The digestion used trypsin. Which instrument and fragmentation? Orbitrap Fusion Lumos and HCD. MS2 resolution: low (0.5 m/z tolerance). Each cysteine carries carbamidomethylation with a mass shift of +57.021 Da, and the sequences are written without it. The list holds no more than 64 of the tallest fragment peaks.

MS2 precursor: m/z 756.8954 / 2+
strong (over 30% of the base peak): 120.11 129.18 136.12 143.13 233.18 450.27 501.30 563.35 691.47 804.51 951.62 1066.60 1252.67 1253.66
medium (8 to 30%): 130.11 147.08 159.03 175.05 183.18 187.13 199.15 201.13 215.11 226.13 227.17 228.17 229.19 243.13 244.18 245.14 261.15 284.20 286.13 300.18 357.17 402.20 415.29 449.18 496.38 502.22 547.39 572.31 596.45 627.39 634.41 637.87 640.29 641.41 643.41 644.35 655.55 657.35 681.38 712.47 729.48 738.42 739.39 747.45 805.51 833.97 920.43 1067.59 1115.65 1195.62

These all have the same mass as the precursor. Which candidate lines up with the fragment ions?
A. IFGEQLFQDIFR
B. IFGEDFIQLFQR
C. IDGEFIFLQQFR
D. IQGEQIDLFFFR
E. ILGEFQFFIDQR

Which one? B, IFGEDFIQLFQR.

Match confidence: very strong
Fragment assignments: y1+ 175.05, y3+ 450.27, y4+ 563.35, y5+ 691.47, y6+ 804.51, y7+ 951.62, y8+ 1066.60, y9+ 1195.62, y10+ 1252.67, b2+ 261.15, y2-NH3+ 286.13, b2-H2O+ 243.13, b3-H2O+ 300.18, a2+ 233.18, a6+ 681.38, F immonium 120.11, y6+ M+1 805.51, y8+ M+1 1067.59, y10+ M+1 1253.66